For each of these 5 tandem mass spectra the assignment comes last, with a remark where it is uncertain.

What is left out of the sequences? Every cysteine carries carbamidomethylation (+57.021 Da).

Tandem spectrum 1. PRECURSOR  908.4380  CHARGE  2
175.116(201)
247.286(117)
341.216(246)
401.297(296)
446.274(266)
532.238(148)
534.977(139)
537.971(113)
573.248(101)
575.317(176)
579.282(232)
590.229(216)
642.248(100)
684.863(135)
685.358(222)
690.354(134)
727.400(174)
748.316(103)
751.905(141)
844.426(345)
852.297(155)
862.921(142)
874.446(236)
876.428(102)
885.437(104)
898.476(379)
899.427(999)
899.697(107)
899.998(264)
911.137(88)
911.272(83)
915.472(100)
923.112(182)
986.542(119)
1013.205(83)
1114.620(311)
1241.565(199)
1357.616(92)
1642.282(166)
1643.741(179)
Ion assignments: y1 +R at 175.116 | y4 +AIS at 446.274 | y5 +E at 575.317 | y6 +D at 690.354 | y8 +LA at 874.446 | b11 at 1241.565 | y12-NH3 at 1357.616 | precursor-H2O++ at 899.427
Proposed peptide: EALQPIHDLADEAISR with a potassium ion in place of a proton (+37.956 Da) (unlocalised), tentative, 40% or something unlisted, tentative, 60%

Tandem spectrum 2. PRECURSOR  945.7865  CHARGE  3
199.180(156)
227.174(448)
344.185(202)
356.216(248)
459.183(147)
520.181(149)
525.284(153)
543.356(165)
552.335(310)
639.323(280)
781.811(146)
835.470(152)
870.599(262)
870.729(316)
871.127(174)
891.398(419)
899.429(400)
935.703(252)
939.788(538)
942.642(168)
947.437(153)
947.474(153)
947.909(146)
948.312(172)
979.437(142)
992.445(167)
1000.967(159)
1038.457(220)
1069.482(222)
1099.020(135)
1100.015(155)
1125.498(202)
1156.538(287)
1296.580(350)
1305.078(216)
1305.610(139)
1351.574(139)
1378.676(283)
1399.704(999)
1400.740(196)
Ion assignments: y7 at 891.398 | y8 +F at 1038.457 | y17++ at 1069.482 | y21++ at 1305.078 | b2 +II at 227.174 | b3 +E at 356.216 | b7 at 835.470 | b15++ at 899.429 | b18++ +FHD at 1099.020 | b19++ +D at 1156.538 | y16-NH3++ at 992.445 | y21-NH3++ at 1296.580 | b5-H2O at 552.335 | a2 at 199.180 | precursor-H2O+++ at 939.788
Proposed peptide: IIETLQHIVLNNQQDFHDDVSYR with a calcium ion in place of two protons (+37.947 Da); the site is not settled, tentative, 40% or something unlisted, tentative, 60%

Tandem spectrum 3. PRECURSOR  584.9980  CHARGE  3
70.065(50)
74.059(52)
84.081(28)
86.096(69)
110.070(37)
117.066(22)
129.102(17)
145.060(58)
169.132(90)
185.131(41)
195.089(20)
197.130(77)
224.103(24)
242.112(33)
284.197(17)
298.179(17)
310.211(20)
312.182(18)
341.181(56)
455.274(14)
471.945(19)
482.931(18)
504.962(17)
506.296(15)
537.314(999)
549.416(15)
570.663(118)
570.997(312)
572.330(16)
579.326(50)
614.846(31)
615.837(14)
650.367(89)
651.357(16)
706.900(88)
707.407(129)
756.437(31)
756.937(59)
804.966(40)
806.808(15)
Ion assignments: y1++ +K at 74.059 | y10++ at 579.326 | y11++ +A at 614.846 | y12++ +A at 650.367 | y13++ +L at 706.900 | y14++ +V at 756.437 | y15++ +P at 804.966 | b1 +[+43.0058]-T at 145.060 | b2 +P at 242.112 | b3 +V at 341.181 | y1-H2O at 129.102 | b2-H2O at 224.103 | a1 at 117.066 | int VLA at 284.197 | int PVL at 310.211 | imm. P at 70.065 | imm. K-NH3 at 84.081 | imm. L/I at 86.096 | imm. H at 110.070 | y13++ isotope at 707.407
Proposed peptide: [+43.0058]-TPVLAAFLHGISNNKK, tentative, 40% or something unlisted, tentative, 60%

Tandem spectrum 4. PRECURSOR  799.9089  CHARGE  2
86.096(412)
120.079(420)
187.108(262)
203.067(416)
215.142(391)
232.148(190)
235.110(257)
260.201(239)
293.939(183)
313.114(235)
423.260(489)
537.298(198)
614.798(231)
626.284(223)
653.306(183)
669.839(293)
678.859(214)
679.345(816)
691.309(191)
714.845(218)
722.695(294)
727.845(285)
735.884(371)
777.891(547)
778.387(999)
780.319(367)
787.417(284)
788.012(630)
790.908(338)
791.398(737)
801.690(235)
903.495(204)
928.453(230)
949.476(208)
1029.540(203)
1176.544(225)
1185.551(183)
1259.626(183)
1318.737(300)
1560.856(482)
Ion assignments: no ion series assigned
Proposed peptide: no peptide assigned

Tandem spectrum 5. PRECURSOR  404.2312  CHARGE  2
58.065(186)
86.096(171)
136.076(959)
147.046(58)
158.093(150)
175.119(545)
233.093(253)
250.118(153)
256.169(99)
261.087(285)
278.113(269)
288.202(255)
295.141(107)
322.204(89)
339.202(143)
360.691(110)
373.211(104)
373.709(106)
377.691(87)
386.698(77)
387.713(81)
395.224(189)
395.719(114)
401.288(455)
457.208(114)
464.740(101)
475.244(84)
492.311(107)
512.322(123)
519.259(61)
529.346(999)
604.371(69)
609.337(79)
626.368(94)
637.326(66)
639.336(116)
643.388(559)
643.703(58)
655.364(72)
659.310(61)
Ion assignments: no ion series assigned
Proposed peptide: unknown

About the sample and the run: The proteins underwent trypsin digestion. Fragmentation was done with CID.